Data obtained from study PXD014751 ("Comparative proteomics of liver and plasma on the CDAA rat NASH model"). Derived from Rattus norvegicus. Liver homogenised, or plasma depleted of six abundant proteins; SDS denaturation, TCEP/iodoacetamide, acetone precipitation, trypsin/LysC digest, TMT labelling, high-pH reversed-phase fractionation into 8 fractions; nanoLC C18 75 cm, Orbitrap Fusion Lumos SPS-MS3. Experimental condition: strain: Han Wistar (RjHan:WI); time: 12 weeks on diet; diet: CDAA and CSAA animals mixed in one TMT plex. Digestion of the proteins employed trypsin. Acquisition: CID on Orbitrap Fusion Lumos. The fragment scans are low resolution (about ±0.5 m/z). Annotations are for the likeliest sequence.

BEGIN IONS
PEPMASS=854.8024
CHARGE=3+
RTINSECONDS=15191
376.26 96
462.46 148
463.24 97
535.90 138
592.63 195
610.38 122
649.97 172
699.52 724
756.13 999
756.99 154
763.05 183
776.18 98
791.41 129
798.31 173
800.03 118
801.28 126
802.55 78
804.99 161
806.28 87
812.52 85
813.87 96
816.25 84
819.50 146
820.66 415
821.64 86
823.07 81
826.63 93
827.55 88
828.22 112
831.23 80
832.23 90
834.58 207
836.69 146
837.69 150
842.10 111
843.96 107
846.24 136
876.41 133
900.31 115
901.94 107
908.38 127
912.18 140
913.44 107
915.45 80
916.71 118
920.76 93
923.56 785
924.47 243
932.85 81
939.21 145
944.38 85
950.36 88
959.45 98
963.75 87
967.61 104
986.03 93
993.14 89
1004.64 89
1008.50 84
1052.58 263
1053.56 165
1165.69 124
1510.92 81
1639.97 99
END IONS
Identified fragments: [(376.26, "y1"), (610.38, "y3"), (826.63, "y5"), (923.56, "y6"), (462.46, "y6²⁺"), (1052.58, "y7"), (1165.69, "y8"), (932.85, "y14²⁺"), (649.97, "b9²⁺"), (1510.92, "b11"), (756.13, "b11²⁺"), (1639.97, "b12"), (820.66, "b12²⁺"), (699.52, "b4 or b10²⁺"), (924.47, "y6 13C")]
Sequences that fit:
  (tmt)-LNELEEILDVIEPSEFSK(tmt) - near certain
PTMs: a TMT 6/10/11-plex tag on the N-terminus and a TMT 6/10/11-plex tag on K18; Precursor mass error: -1.1 ppm; Cleavages seen: 8 of 17; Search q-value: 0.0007; Residues the ladder does not order: L1-L4, E5-D9, S14-E15, F16-S17